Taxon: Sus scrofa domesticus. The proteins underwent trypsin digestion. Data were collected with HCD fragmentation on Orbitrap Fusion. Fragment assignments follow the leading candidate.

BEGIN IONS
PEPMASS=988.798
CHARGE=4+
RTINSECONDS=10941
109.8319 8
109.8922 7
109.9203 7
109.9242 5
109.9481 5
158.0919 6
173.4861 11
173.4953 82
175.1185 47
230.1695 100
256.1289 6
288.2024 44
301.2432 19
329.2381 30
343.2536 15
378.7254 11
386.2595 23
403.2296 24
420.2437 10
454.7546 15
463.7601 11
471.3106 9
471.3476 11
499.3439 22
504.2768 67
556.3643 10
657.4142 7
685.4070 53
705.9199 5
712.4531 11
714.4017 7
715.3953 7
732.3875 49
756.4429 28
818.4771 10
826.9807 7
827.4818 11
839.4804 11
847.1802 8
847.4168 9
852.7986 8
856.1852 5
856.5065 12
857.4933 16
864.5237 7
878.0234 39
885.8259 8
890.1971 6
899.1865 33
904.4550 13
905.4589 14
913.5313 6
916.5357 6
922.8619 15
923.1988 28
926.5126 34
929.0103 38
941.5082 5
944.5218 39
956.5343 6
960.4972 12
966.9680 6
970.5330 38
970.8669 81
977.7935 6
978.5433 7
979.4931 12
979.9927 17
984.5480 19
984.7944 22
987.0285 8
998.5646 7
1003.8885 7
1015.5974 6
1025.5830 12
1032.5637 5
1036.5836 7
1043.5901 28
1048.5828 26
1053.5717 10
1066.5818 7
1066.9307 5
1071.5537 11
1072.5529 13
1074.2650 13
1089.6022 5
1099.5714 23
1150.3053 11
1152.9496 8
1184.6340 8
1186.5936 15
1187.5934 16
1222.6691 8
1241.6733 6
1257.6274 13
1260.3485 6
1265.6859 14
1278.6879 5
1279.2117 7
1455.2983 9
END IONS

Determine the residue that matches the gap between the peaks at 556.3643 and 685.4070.
The two peaks differ by 129.0427; this matches glutamate (E), residue mass 129.0426.

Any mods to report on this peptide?
Yes, it bears a TMT 6/10/11-plex tag on the N-terminus, a TMT 6/10/11-plex tag on K14 and a TMT 6/10/11-plex tag on K18.

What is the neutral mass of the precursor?
By the relation M = (m/z − 1.00728) × 4, M is 3951.163 Da.

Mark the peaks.
175.1185 y1, 288.2024 y2, 504.2768 y4, 732.3875 y6, 847.4168 y7, 960.4972 y8, 1186.5936 y10, 1257.6274 y11, 929.0103 y14++, 1099.5714 y17++, 1455.2983 y22++, 970.5330 y22+++, 1032.5637 y24+++, 329.2381 b1, 386.2595 b2, 499.3439 b3, 556.3643 b4, 685.4070 b5, 756.4429 b6, 857.4933 b7, 944.5218 b8, 1043.5901 b9, 878.0234 b14++, 1048.5828 b17++, 818.4771 b18+++, 899.1865 b20+++, 922.8619 b21+++, 1074.2650 b25+++, 1150.3053 b27+++, 158.0919 y1-NH3, 839.4804 b7-H2O, 926.5126 b8-H2O, 1025.5830 b9-H2O, 301.2432 a1, 471.3476 a3, 657.4142 a5, 1015.5974 a9, 984.5480 parent-NH3++++, 256.1289 int. PGT, 712.4531 int. PGTVK[TMT6plex], 941.5082 int. PEDK[TMT6plex]LE, 230.1695 intact tag, 923.1988 b21+++ iso1, 970.8669 y22+++ iso1, 984.7944 parent-NH3++++ iso1, 1187.5934 y10 iso1

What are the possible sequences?
[TMT6plex]-VGLGEATSVPGTVK[TMT6plex]PEDK[TMT6plex]LEAPELDLDSELR, probability 0.99

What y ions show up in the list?
y1, y2, y4, y6, y7, y8, y10, y11, y14, y17, y22 and y24.

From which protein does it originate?
Titin (A0A480SN35), residues 18776 to 18806 (not unique: other genes encoding it, 19).